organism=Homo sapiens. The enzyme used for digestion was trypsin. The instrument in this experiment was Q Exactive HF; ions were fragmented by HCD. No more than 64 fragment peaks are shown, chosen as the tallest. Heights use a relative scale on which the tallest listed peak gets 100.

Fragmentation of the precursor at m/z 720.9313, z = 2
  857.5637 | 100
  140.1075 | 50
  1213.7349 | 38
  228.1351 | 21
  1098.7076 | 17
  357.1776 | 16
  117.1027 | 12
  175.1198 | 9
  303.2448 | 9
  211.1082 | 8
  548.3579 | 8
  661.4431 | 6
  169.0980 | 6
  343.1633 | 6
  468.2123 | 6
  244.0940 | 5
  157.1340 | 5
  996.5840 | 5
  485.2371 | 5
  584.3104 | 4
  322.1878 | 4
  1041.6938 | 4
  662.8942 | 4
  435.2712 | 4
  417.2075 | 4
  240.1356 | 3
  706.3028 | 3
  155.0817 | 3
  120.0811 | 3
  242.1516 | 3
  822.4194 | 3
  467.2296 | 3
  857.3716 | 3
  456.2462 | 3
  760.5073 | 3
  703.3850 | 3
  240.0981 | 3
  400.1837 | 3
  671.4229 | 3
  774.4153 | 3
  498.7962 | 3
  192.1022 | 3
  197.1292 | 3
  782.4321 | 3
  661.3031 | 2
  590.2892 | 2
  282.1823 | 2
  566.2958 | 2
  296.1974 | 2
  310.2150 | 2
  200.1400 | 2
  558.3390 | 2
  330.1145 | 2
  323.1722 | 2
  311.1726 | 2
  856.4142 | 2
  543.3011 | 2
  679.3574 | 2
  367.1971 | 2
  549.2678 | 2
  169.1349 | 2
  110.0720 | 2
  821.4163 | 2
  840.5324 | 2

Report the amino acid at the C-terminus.
Arginine (R)

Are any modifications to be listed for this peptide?
Yes: propionylation on K5.

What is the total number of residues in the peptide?
12 residues long.

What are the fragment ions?
175.1198 is y1; 322.1878 is y2; 435.2712 is y3; 548.3579 is y4; 661.4431 is y5; 760.5073 is y6; 857.5637 is y7; 1041.6938 is y8; 1098.7076 is y9; 1213.7349 is y10; 228.1351 is b2; 343.1633 is b3; 400.1837 is b4; 584.3104 is b5; 840.5324 is y7-NH3; 662.8942 is y11-NH3++; 211.1082 is b2-NH3; 566.2958 is b5-H2O; 200.1400 is a2; 169.1349 is internal PV-CO; 197.1292 is internal PV; 242.1516 is internal GK(+56.03); 244.0940 is internal QD; 282.1823 is internal K(+56.03)P; 310.2150 is internal PVI; 357.1776 is internal DGK(+56.03); 485.2371 is internal QDGK(+56.03); 120.0811 is immonium F

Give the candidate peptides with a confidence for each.
* VQDGK(+56.03)PVILLFR: highly likely, 90%

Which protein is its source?
Aladin (AAAS, Q9NRG9), residues 421 to 432.

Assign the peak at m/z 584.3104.
m/z 584.3104 is identified as b5, representing the first 5 residues (VQDGK), charge 1+.

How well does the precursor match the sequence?
Expected m/z 720.9323; deviation -1.4 ppm.

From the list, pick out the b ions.
b2, b3, b4 and b5.